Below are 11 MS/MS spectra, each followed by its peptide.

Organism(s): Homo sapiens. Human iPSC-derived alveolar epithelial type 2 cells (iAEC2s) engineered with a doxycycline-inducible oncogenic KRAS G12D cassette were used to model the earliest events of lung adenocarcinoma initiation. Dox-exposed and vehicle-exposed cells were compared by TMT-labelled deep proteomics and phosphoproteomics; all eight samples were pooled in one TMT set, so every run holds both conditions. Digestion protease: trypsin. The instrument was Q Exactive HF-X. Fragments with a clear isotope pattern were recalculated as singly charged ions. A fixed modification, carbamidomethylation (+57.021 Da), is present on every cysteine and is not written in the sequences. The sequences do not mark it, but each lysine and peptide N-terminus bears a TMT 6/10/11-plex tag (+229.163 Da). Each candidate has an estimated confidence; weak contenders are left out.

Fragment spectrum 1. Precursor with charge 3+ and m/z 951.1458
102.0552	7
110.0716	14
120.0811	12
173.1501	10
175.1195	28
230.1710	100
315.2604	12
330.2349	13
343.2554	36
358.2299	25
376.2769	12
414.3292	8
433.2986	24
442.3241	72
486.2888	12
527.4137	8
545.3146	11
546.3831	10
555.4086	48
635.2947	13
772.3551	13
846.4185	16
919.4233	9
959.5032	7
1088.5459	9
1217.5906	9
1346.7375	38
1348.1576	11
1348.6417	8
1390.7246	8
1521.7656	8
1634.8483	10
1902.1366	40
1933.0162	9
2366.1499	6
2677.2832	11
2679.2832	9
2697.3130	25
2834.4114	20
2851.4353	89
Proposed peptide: QQSGSELEELMNKFHSMNQR, probability 99%
Modified residues: only the fixed ones | Mass error: -0.1 ppm | Measured neutral mass: 2850.416 Da | Order not shown by the fragments: S3-E6, N12-K13, S16-Q19
Peak identities:
102.06: immonium E
110.07: immonium H
120.08: immonium F
175.12: y1+
230.17: intact tag
330.23: a1+
358.23: b1+
486.29: b2+
635.29: y5+
772.36: y6+
846.42: b6+
919.42: y7+
959.50: b7+
1088.55: b8+
1217.59: b9+
1390.72: y9+
1521.77: y10+
1634.85: y11+
1933.02: b13+
2366.15: y18+
2851.44: prec+

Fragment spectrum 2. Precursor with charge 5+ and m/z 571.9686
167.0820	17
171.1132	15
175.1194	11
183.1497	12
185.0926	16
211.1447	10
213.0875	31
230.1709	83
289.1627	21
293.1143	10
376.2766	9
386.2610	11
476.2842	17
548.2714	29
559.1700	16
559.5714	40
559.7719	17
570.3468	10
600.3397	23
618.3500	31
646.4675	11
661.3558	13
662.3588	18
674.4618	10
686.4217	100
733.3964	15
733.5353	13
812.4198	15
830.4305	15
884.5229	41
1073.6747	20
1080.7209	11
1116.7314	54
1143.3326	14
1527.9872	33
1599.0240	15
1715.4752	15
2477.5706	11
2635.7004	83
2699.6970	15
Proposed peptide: SKPLM(+15.99)LIAPKPQDKK, probability 90%
Modified residues: oxidation on M5 | Mass error: +0.3 ppm | Measured neutral mass: 2854.807 Da | Order not shown by the fragments: S1-K2, L4-I7, P9-K10, P11-D13
Peak identities:
230.17: intact tag
376.28: y1+
386.26: b3++
559.17: prec-CH4SO^5
646.47: a2+
674.46: b2+
733.54: y2+
1073.67: y5+
1080.72: b6-CH4SO+
1527.99: y7+
1599.02: y8+

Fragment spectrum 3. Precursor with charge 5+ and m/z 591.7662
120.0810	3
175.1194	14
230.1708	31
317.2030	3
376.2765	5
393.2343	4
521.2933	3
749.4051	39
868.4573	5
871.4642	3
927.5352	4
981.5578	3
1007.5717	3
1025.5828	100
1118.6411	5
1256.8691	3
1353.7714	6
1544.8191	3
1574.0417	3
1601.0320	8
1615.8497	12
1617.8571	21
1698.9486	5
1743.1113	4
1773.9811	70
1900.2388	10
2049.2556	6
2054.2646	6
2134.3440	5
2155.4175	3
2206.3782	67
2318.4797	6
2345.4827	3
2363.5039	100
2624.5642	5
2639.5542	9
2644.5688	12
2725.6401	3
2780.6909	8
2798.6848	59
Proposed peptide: LAQKKPFTPVKYFSIDR, probability 90%
Modified residues: only the fixed ones | Mass error: +0.6 ppm | Measured neutral mass: 2953.795 Da | Order not shown by the fragments: L1-K5, P6-T8, P9-K11, F13-D16
Peak identities:
120.08: immonium F
175.12: y1+
230.17: intact tag
1256.87: b5+
1353.77: y9+
1698.95: y12+
2155.42: b11+
2318.48: b12+
2780.69: b16+

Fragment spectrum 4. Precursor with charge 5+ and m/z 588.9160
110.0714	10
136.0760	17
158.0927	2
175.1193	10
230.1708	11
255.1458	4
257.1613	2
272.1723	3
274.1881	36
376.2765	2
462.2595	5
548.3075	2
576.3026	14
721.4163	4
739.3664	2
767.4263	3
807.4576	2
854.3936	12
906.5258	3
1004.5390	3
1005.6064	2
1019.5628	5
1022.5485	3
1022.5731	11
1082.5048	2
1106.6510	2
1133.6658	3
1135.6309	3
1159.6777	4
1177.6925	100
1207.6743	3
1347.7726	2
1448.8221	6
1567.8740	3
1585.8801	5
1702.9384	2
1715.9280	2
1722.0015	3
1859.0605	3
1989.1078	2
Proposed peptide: MTNYDVEHTIKKEMSGDVR, probability 90%
Modified residues: only the fixed ones | Mass error: -0.6 ppm | Measured neutral mass: 2939.544 Da | Order not shown by the fragments: M1-T2, V6-E7, T9-D17
Peak identities:
110.07: immonium H
136.08: immonium Y
158.09: y1-NH3+
175.12: y1+
230.17: intact tag
257.16: y2-NH3+
274.19: y2+
462.26: b2+
548.31: a3+
576.30: b3+
739.37: b4+
854.39: b5+
1082.50: b7+
1722.00: y11+
1859.06: y12+

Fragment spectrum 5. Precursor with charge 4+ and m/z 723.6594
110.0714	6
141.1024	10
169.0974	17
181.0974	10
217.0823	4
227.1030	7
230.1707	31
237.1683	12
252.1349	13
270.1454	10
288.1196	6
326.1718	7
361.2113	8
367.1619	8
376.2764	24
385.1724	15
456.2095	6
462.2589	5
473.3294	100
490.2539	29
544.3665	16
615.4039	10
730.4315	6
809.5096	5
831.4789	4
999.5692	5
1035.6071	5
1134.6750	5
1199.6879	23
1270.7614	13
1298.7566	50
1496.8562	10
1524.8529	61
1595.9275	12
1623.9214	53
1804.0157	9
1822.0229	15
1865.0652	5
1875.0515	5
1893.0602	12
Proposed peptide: MEPPASKVPEVPTAPATDAAPK, probability 99%
Modified residues: only the fixed ones | Mass error: +0.1 ppm | Measured neutral mass: 2890.608 Da | Order not shown by the fragments: P3-K7, P9-E10, P12-T13, P15-A16
Peak identities:
141.10: int PA-CO
169.10: int PA
217.08: int TD
227.10: int EP
230.17: intact tag
237.17: y2++
252.13: int PTA-H2O
270.15: int PTA
288.12: int ATD
326.17: int VPE
361.21: b1+
376.28: y1+
385.17: int PATD
456.21: int PATDA
462.26: a2+
473.33: y2+
490.25: b2+
544.37: y3+
615.40: y4+
730.43: y5+
809.51: int PPASKV
831.48: y6+
999.57: y8+
1199.69: b7+
1270.76: a8+
1298.76: b8+
1496.86: a10+
1524.85: b10+
1595.93: a11+
1623.92: b11+
1804.02: b13-H2O+
1822.02: b13+
1865.07: a14+
1875.05: b14-H2O+
1893.06: b14+

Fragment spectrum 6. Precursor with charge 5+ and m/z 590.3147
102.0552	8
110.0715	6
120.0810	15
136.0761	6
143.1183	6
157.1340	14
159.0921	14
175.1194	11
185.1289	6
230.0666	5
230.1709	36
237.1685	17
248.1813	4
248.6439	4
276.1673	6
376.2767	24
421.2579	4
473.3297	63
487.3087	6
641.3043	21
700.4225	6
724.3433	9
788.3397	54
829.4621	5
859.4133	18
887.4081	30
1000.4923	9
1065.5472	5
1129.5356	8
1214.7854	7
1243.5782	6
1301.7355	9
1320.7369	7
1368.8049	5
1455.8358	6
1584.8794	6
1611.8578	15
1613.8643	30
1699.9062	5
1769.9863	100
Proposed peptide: HCNM(+15.99)VLENVKEMWTEVPK, probability 99%
Modified residues: oxidation on M4 | Mass error: -0.1 ppm | Measured neutral mass: 2946.537 Da | Order not shown by the fragments: H1-N3, V9-K10, E11-V16
Peak identities:
102.06: immonium E
110.07: immonium H
159.09: immonium W
230.17: intact tag
237.17: y2++
376.28: y1+
473.33: y2+
487.31: int KE
641.30: b3+
700.42: int ENVK
724.34: b4-CH4SO+
788.34: b4+
859.41: a5+
887.41: b5+
1000.49: b6+
1129.54: b7+
1243.58: b8+
1699.91: b10+

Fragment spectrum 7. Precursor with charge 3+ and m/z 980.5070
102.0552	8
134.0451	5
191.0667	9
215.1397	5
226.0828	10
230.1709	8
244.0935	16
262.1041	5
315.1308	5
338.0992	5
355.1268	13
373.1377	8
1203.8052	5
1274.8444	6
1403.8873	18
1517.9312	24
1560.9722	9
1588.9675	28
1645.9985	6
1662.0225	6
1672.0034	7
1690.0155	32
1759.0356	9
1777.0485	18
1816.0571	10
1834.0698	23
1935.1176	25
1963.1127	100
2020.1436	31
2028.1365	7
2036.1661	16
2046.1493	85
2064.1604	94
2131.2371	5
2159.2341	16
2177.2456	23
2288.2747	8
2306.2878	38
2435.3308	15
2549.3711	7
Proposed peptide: KASKTAENATSGETLEENEAGD, probability 99%
Modified residues: only the fixed ones | Mass error: +0.5 ppm | Measured neutral mass: 2938.499 Da | Order not shown by the fragments: K1-T5
Peak identities:
102.06: immonium E
134.05: y1+
191.07: y2+
215.14: int TL
230.17: intact tag
244.09: y3-H2O+
262.10: y3+
315.13: int AEN
373.14: y4-H2O+
1203.81: b5+
1274.84: b6+
1403.89: b7+
1517.93: b8+
1560.97: a9+
1588.97: b9+
1662.02: a10+
1672.00: b10-H2O+
1690.02: b10+
1759.04: b11-H2O+
1777.05: b11+
1816.06: b12-H2O+
1834.07: b12+
1935.12: a13+
1963.11: b13+
2036.17: a14+
2046.15: b14-H2O+
2064.16: b14+
2159.23: b15-H2O+
2177.25: b15+
2288.27: b16-H2O+
2306.29: b16+
2435.33: b17+
2549.37: b18+

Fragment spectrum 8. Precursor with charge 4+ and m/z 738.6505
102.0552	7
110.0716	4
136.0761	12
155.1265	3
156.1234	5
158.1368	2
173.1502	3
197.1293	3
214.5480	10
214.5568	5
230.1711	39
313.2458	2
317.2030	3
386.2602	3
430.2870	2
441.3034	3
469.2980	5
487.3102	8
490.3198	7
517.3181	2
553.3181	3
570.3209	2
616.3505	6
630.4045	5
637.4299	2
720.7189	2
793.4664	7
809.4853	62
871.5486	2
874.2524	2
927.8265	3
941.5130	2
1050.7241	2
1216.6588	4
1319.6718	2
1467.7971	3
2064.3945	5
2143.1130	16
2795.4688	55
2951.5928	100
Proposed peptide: SISLYYTGEKGQNQDYRGGK, probability 90%
Modified residues: only the fixed ones | Mass error: -1.0 ppm | Measured neutral mass: 2950.573 Da | Order not shown by the fragments: Y6-E9, K10-D15, Y16-R17, G18-K20
Peak identities:
102.06: immonium E
136.08: immonium Y
230.17: intact tag
317.20: b1+
430.29: b2+
490.32: y3+
517.32: b3+
570.32: y11+++
630.40: b4+
793.47: b5+
809.49: y5+
941.51: b13-H2O++
2143.11: b15+
2951.59: prec+

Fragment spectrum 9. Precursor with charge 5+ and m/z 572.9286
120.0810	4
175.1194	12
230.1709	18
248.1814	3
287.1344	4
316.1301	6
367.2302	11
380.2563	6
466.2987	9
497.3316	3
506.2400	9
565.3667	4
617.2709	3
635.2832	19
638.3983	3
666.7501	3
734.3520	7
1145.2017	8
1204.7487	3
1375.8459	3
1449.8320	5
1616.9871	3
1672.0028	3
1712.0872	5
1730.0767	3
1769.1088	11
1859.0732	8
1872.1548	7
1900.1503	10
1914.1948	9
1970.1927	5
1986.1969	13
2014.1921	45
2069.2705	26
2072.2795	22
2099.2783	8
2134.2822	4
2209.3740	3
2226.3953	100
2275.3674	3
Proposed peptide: HVVFGKVKEGMNIVEAMER, probability 99%
Modified residues: only the fixed ones | Mass error: -0.2 ppm | Measured neutral mass: 2859.607 Da | Order not shown by the fragments: F4-E9, A16-E18
Peak identities:
120.08: immonium F
175.12: y1+
230.17: intact tag
287.13: y2-NH3+
367.23: b1+
466.30: b2+
506.24: y4+
565.37: b3+
617.27: y5-H2O+
635.28: y5+
734.35: y6+
1712.09: b9+
1769.11: b10+
1872.15: a11+
1900.15: b11+
1986.20: a12+
2014.19: b12+

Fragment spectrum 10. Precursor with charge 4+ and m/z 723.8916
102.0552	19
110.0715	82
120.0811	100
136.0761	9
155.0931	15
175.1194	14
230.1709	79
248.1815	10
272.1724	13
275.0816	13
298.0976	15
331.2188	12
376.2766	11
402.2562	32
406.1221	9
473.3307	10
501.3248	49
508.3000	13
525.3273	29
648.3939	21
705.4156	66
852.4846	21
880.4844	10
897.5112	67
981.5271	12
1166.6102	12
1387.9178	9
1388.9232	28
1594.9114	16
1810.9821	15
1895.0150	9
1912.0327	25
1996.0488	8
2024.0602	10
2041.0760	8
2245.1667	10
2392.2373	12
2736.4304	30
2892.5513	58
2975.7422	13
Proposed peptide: TAVFGFETSEAKGPDGMALPRPR, probability 99%
Modified residues: only the fixed ones | Mass error: +0.1 ppm | Measured neutral mass: 2891.537 Da | Order not shown by the fragments: S9-E10, A11-K12, G13-D15, G16-L19, P20-R21
Peak identities:
102.06: immonium E
120.08: immonium F
175.12: y1+
230.17: intact tag
272.17: y2+
331.22: b1+
402.26: b2+
473.33: a3+
501.32: b3+
508.30: y4-NH3+
525.33: y4+
648.39: b4+
705.42: b5+
852.48: b6+
880.48: y8-NH3+
897.51: y8+
981.53: b7+
1166.61: y11+
1594.91: y13+
1810.98: y15+
1895.02: y16-NH3+
1912.03: y16+
1996.05: b15+
2024.06: y17-NH3+
2041.08: y17+
2245.17: y19+
2392.24: y20+
2892.55: prec+

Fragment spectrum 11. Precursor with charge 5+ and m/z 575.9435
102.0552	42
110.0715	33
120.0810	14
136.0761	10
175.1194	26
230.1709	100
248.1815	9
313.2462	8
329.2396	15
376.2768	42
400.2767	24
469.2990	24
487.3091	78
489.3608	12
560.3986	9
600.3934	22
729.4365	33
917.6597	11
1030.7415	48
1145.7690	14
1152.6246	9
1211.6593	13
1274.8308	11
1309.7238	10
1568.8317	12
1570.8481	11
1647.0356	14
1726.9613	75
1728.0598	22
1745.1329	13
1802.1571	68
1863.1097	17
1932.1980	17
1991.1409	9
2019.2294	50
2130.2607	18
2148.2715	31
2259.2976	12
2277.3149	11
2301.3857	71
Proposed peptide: VASLEESEGNKQDLKALK, probability 99%
Modified residues: only the fixed ones | Mass error: -0.9 ppm | Measured neutral mass: 2874.681 Da | Order not shown by the fragments: E6-E8, N10-Q12
Peak identities:
102.06: immonium E
230.17: intact tag
329.24: b1+
376.28: y1+
400.28: b2+
469.30: b3-H2O+
487.31: b3+
489.36: y2+
560.40: y3+
600.39: b4+
729.44: b5+
917.66: y4+
1030.74: y5+
1145.77: y6+
1745.13: y9+
1802.16: y10+
2130.26: y13-NH3+
2259.30: y14-NH3+